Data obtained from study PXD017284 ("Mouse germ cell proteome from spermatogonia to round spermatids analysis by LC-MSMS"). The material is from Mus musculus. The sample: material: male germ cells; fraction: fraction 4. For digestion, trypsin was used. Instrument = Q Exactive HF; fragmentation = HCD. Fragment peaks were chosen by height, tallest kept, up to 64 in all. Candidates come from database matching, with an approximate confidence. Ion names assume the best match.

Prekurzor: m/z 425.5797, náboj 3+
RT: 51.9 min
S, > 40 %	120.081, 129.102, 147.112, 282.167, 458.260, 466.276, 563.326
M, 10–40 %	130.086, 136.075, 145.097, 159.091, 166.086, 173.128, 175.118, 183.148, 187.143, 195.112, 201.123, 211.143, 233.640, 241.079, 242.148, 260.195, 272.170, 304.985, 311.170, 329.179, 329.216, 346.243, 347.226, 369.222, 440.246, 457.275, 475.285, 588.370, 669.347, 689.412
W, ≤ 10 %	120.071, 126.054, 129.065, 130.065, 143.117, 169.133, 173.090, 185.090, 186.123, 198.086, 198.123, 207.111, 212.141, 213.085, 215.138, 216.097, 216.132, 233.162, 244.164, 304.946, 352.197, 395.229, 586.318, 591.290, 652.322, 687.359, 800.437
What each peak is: 129.102 = y1-H2O | 130.086 = y1-NH3 | 147.112 = y1 | 198.123 = b2-H2O | 216.132 = b2 | 260.195 = y2 | 311.170 = int SLQ-H2O | 329.179 = int SLQ | 329.216 = b3 | 347.226 = y3 | 440.246 = b4-NH3 | 457.275 = b4 | 458.260 = y4-NH3 | 475.285 = y4 | 586.318 = b5 | 588.370 = y5 | 669.347 = b6-H2O | 687.359 = b6 | 689.412 = y6 | 800.437 = b7
Candidates, best first:
1. KSLQETIQSLK - confident, 99%
Mods: none
Elemental formula: C55H99N15O19
Theoretical neutral mass: 1273.7242 Da
Precursor mass error: -5.4 ppm
Backbone bonds with an ion: 9 of 10
Protein: Transmembrane protein 214 (Tmem214, Q8BM55)
Stretches of unproven order: K1-S2